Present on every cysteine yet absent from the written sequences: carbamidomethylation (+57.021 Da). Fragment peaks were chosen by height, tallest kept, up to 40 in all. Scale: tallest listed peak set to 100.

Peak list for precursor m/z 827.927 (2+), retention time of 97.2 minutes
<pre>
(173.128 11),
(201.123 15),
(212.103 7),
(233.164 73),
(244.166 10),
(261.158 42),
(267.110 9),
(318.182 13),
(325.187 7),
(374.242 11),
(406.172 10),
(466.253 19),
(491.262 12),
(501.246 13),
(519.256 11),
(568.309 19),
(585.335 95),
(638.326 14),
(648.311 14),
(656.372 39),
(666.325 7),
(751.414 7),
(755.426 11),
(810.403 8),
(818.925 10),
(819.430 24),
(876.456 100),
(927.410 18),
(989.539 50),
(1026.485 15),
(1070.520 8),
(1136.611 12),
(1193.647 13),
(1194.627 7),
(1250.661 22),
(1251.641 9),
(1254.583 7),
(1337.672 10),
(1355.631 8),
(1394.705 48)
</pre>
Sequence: FLGSGGFIGYAPNLNK 99%
Modifications: none; Intensity explained: 81%
Annotation: 374.242 is y3, 585.335 is y5, 656.372 is y6, 819.430 is y7, 876.456 is y8, 989.539 is y9, 1136.611 is y10, 1193.647 is y11, 1250.661 is y12, 1337.672 is y13, 261.158 is b2, 318.182 is b3, 519.256 is b6, 666.325 is b7, 1070.520 is b11, 1394.705 is b14, 568.309 is y5-NH3, 501.246 is b6-H2O, 648.311 is b7-H2O, 233.164 is a2, 491.262 is a6, 638.326 is a7, 818.925 is parent-H2O++, 212.103 is int PN, 325.187 is int PNL

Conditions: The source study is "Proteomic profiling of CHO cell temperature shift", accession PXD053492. The sample was taken from Cricetulus griseus. The sample: strain: CHO-K1 (monoclonal antibody producing); material: cells; medium: SFM-II; treatment: 37 °C (no shift). Proteins were subjected to digestion with trypsin. Mass spectrometer Orbitrap Eclipse, fragmentation HCD.